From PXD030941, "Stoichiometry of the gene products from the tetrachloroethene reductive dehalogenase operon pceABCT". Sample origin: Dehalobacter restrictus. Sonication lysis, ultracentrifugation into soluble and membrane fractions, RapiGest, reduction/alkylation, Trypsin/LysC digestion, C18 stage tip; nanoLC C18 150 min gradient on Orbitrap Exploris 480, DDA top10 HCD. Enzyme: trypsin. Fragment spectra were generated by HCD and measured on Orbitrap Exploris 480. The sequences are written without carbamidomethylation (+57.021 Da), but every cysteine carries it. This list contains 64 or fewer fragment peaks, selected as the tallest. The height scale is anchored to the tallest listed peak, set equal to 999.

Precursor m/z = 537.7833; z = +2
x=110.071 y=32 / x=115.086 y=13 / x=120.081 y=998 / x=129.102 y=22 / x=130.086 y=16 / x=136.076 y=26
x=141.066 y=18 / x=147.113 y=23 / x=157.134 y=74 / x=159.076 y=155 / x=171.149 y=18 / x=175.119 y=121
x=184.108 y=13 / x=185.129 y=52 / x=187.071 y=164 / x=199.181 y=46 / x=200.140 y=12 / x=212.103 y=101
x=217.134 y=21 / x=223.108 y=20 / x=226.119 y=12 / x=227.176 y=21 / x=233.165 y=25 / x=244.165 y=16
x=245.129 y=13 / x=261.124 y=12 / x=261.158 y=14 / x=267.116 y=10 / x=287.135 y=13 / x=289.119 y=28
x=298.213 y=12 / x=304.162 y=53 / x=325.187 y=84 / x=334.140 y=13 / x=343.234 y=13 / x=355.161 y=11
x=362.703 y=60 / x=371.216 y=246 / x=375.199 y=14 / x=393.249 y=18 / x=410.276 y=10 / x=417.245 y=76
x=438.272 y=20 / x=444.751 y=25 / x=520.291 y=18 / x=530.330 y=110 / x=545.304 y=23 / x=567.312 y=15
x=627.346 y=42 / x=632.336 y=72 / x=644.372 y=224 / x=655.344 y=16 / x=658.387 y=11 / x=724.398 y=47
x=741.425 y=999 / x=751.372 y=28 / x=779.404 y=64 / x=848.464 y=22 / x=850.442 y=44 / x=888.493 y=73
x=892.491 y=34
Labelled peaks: 175.119 is y1 +R | 304.162 is y2 +E | 417.245 is y3 +I | 530.330 is y4 +L | 644.372 is y5 +N | 741.425 is y6 +P | 371.216 is y6(2+) | 888.493 is y7 +F | 444.751 is y7(2+) | 187.071 is b2 +DA | 334.140 is b3 +F | 287.135 is y2-NH3 | 627.346 is y5-NH3 | 724.398 is y6-NH3 | 362.703 is y6-NH3(2+) | 159.076 is a2 | 184.108 is internal-PN-CO | 199.181 is internal-LI-CO | 212.103 is internal-PN | 217.134 is internal-FP-CO | 227.176 is internal-LI | 245.129 is internal-FP | 325.187 is internal-PNL | 438.272 is internal-PNLI | 567.312 is internal-PNLIE | 120.081 is Imm-F
Putative peptide: DAFPNLIER 0.99
PTMs: none | Chemical formula: C48H75N13O15 | Precursor error: +1.4 ppm | Neutral mass: 1073.552 Da | Order not shown by the fragments: D1-A2